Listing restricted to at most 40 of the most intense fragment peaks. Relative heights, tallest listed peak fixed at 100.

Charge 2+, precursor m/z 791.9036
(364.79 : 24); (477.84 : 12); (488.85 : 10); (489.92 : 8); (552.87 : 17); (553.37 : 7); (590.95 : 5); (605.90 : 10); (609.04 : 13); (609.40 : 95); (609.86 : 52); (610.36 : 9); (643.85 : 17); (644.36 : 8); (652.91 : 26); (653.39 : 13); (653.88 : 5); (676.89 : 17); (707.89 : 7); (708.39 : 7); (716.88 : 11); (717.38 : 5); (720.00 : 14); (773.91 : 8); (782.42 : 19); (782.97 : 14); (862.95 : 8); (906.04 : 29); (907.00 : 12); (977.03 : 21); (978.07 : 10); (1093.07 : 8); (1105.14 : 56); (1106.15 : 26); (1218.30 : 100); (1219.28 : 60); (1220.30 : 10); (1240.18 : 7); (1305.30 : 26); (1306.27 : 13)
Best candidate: [TMT6plex]-IFTEGEAQISQM
Probability: 99%
Modifications: a TMT 6/10/11-plex tag on the N-terminus
Monoisotopic mass: 1581.7911 Da
Share of listed intensity explained: 59%
Bonds covered: 9 of 11
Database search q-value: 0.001
Protein: Chordin-like protein 1 (CHRDL1, Q9BU40)
Protein positions: 418-429
Protein's organism: Homo sapiens
Precursor neutral mass: 1581.793 Da
Residues whose order the peaks leave open: G5-E6, Q11-M12
Ion assignments:
364.79  y3
477.84  y4
489.92  b2
590.95  b3
605.90  y5
676.89  y6
720.00  b4
782.42  precursor-18^2+
862.95  y8
906.04  b6
907.00  b6 13C
977.03  b7
978.07  b7 13C
1093.07  y10
1105.14  b8
1106.15  b8 13C
1218.30  b9
1219.28  b9 13C
1240.18  y11
1305.30  b10
1306.27  b10 13C

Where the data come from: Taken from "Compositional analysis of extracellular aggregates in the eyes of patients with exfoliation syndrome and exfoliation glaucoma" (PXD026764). The sample originates from Homo sapiens. Sample details: material: lens capsule; fraction: 17% acetonitrile elution step. The protease here was trypsin. Run on Orbitrap Fusion, fragmented with CID. The fragment scans are low resolution (about ±0.5 m/z).